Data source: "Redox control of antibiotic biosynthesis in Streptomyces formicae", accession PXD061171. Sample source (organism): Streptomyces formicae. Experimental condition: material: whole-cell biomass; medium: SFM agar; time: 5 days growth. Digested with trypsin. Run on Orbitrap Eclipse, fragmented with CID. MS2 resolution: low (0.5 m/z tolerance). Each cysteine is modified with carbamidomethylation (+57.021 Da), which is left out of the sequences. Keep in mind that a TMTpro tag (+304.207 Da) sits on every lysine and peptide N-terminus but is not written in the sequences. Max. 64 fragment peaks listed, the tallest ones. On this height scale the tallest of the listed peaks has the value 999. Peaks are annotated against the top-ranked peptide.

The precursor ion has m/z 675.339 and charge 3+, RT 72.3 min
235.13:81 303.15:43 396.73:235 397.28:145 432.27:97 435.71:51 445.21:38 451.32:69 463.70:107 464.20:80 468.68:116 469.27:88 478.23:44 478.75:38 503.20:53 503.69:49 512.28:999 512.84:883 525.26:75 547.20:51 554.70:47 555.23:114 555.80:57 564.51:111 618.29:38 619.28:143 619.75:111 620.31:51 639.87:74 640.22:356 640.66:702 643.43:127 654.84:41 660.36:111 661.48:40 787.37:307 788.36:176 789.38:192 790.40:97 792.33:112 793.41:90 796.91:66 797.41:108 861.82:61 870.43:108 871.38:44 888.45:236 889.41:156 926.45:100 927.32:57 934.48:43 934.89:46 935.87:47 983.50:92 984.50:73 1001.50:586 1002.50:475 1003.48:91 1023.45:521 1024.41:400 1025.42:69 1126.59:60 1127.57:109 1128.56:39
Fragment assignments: y3+ +AGR = 303.15, y4+ +E = 432.27, y5+ +D = 547.20, y6+ +I = 660.36, y7+ +E = 789.38, y8+ +H = 926.45, y8++ = 463.70, y9+ +P = 1023.45, y9++ = 512.28, y11++ +TI = 619.28, y14+++ +YFD = 555.23, b2+ +GY = 525.26, b4+ +FD = 787.37, b5+ +T = 888.45, b6+ +I = 1001.50, b8++ +PH = 618.29, b11++ +EID = 796.91, y9-H2O++ = 503.20, b5-H2O+ = 870.43, b6-H2O+ = 983.50, y6+ iso1 = 661.48, b4+ iso1 = 788.36, y7+ iso1 = 790.40, b5-H2O+ iso1 = 871.38, b5+ iso1 = 889.41, y8+ iso1 = 927.32, b6-H2O+ iso1 = 984.50, b6+ iso1 = 1002.50, y9+ iso1 = 1024.41
Proposed sequence: GYFDTIPHEIDEAGR - 99%
Modifications: only the fixed ones
Elemental formula: C84[13C]7H135N21[15N]2O29
Theoretical neutral mass: 2022.9972 Da
Share of listed intensity explained: 55%
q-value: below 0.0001
From protein: Maltose/maltodextrin ABC transporter, permease protein MalG (KY5_2225, A0A291Q6X4)
Residues: 186-200
Order not fixed by the main ion series: F3-D4, A13-R15